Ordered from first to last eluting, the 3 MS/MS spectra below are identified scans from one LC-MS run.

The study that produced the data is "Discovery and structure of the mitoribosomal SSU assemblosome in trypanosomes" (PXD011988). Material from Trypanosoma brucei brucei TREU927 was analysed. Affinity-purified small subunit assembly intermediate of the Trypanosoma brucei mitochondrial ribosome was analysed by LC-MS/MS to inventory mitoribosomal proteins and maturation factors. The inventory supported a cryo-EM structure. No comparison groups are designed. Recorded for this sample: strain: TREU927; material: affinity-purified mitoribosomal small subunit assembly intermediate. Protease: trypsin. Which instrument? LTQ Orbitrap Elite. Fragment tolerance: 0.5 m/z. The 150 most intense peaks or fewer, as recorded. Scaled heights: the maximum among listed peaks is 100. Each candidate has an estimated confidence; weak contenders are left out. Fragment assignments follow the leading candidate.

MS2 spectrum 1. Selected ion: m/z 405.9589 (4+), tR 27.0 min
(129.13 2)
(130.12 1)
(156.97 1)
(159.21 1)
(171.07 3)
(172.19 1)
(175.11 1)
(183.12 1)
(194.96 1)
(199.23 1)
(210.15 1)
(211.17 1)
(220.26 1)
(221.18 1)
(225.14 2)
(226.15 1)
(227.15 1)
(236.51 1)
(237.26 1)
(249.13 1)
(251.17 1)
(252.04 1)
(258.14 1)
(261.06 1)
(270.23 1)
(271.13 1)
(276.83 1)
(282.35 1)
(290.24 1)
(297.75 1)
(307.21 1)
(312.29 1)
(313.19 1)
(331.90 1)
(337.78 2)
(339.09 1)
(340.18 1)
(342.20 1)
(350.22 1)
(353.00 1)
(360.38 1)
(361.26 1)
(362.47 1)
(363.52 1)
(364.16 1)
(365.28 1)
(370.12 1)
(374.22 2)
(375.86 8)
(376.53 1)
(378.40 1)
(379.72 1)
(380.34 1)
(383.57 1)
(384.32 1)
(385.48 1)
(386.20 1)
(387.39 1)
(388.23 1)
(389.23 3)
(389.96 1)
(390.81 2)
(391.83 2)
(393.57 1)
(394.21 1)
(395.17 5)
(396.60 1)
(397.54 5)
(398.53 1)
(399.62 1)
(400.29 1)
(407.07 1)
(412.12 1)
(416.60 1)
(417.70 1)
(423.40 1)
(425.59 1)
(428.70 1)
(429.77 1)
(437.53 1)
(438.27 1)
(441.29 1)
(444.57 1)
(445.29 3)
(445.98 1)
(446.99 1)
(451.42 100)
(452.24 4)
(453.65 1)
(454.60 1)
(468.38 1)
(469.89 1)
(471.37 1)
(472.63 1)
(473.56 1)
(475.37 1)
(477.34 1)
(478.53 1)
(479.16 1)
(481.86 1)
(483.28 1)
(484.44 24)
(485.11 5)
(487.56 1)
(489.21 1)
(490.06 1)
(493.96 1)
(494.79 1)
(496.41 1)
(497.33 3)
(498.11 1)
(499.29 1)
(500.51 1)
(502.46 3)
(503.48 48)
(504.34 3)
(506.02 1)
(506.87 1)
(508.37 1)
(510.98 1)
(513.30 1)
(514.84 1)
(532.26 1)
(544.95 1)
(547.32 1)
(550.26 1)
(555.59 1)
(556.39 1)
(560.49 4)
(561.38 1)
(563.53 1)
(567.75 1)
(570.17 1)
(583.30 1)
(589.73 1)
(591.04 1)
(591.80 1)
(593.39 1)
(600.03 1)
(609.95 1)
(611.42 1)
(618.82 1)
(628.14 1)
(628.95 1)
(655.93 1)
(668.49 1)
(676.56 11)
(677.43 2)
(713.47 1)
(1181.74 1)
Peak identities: 389.23 -> y3 | 502.46 -> y4 | 375.86 -> y9^3 | 676.56 -> y11^2 | 451.42 -> y11^3 | 503.48 -> y13^3 | 171.07 -> b2 | 560.49 -> b10^2 | 484.44 -> y12^3 or y4-H2O
Rank 1: LGVPEDHSFHLVDR - confident
Mods: none
Organism: Trypanosoma brucei

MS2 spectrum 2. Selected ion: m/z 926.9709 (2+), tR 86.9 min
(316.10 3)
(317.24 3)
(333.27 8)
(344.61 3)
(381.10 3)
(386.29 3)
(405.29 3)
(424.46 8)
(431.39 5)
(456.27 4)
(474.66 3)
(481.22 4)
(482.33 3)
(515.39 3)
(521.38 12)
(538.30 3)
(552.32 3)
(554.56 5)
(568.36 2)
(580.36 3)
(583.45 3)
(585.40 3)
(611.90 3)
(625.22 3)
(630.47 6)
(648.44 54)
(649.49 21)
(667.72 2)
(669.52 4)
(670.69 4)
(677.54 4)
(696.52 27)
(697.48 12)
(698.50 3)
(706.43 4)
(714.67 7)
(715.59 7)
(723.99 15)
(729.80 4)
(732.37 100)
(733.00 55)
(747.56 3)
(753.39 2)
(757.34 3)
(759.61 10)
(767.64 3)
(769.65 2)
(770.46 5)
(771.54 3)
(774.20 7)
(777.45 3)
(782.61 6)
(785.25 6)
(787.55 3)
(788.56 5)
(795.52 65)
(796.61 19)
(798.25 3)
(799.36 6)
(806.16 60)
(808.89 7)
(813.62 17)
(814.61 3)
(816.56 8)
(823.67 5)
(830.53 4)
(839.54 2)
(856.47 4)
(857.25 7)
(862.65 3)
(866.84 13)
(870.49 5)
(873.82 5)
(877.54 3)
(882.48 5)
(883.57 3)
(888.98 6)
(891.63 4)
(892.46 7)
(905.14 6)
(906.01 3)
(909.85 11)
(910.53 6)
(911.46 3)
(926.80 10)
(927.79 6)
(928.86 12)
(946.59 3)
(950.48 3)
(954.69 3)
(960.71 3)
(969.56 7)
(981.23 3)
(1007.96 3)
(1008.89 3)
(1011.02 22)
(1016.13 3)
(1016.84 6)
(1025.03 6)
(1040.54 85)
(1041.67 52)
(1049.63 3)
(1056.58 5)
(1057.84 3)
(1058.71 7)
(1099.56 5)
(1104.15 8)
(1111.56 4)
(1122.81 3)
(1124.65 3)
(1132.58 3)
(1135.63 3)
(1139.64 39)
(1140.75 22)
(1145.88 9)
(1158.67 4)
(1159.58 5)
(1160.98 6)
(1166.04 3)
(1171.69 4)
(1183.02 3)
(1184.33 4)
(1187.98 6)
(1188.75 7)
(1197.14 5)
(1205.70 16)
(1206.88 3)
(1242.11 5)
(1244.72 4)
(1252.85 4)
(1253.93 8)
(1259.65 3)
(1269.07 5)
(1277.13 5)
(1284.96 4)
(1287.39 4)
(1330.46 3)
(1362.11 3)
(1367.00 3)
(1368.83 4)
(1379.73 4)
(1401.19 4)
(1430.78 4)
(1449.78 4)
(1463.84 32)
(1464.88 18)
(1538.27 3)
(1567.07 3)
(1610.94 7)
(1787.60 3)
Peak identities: 333.27 -> y3 | 648.44 -> y6 | 795.52 -> y7 | 1040.54 -> y9 | 1139.64 -> y10 | 1463.84 -> y13 | 732.37 -> y13^2 | 1610.94 -> y14 | 806.16 -> y14^2 | 813.62 -> b7 | 1058.71 -> b9 | 1205.70 -> b10 | 1449.78 -> b12 | 386.29 -> y4-H2O | 777.45 -> y7-H2O | 583.45 -> b5-H2O | 696.52 -> b6-H2O | 910.53 -> b8-NH3 | 1188.75 -> b10-NH3 | 649.49 -> y6 M+1 | 814.61 -> b7 M+1 | 911.46 -> b8-NH3 M+1 | 1041.67 -> y9 M+1 | 1140.75 -> y10 M+1 | 1206.88 -> b10 M+1 | 1464.88 -> y13 M+1
Rank 1: ELFPNLVNMFPFADAK - confident
Mods: none
Organism: Trypanosoma brucei

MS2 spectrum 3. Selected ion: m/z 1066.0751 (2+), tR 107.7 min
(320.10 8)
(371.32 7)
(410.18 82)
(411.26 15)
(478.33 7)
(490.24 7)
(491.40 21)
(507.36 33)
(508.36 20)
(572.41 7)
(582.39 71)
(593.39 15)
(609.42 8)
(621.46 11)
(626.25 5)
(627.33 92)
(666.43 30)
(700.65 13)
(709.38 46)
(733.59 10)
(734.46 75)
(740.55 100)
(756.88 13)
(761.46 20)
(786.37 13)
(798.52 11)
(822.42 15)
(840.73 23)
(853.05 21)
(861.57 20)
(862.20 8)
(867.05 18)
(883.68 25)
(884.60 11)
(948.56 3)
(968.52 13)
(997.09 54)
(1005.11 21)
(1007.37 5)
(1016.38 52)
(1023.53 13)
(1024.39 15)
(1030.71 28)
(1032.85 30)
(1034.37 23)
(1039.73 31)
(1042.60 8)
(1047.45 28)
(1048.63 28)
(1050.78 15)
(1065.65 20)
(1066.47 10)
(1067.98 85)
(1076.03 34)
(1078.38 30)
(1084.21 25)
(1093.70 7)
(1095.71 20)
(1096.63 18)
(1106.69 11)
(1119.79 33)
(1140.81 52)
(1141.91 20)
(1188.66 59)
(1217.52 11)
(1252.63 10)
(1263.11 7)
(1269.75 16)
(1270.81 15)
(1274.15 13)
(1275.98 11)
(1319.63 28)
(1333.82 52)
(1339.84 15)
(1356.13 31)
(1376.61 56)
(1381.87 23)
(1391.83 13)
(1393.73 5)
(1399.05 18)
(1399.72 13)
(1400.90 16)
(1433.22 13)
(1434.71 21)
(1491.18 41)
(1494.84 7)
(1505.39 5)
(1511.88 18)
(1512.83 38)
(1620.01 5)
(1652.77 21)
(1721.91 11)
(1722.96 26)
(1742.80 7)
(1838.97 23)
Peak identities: 627.33 -> y5 | 740.55 -> y6 | 968.52 -> y8 | 1039.73 -> y9 | 1140.81 -> y10 | 1269.75 -> y11 | 1399.05 -> y12 | 1511.88 -> y13 | 1721.91 -> y15 | 861.57 -> y15^2 | 410.18 -> b4 | 507.36 -> b5 | 733.59 -> b7 | 1391.83 -> b13 | 1742.80 -> b16 | 371.32 -> y3-H2O | 609.42 -> y5-H2O | 1381.87 -> y12-NH3 | 1494.84 -> y13-NH3 | 1838.97 -> b17-NH3 | 411.26 -> b4 M+1 | 1141.91 -> y10 M+1 | 1270.81 -> y11 M+1
Rank 1: (pyro)-QGLQPLLEETAEVLHTLTR - confident
Mods: cyclisation to pyroglutamate on the N-terminus
Organism: Trypanosoma brucei